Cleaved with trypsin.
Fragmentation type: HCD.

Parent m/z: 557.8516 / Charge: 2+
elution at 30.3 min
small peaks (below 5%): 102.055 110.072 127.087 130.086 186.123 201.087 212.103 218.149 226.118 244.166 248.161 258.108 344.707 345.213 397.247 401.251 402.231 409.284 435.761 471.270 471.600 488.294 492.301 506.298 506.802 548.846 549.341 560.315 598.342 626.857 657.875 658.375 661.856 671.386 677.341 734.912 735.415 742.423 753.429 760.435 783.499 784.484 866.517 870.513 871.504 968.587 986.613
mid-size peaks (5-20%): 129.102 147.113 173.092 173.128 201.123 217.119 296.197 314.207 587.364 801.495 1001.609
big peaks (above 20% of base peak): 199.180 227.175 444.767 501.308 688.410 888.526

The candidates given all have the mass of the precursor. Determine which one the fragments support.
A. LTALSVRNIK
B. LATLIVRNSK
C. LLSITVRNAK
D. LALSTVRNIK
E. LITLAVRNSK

Candidate C. Matches (b and y ions) = 4 for A, 4 for B, 15 for C, 4 for D and 7 for E.

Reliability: very strong
Peak identities: 129.102: y1-H2O; 130.086: y1-NH3; 147.113: y1; 199.180: a2; 201.123: y2-NH3; 218.149: y2; 227.175: b2; 296.197: b3-H2O; 314.207: b3; 344.707: y6 2+; 401.251: y7 2+; 409.284: b4-H2O; 435.761: y8-H2O 2+; 444.767: y8 2+; 471.270: y4-NH3; 488.294: y4; 492.301: y9-H2O 2+; 501.308: y9 2+; 548.846: precursor-H2O 2+; 549.341: precursor-NH3 2+; 587.364: y5; 671.386: y6-NH3; 688.410: y6; 801.495: y7; 870.513: y8-H2O; 871.504: y8-NH3; 888.526: y8; 968.587: b9; 1001.609: y9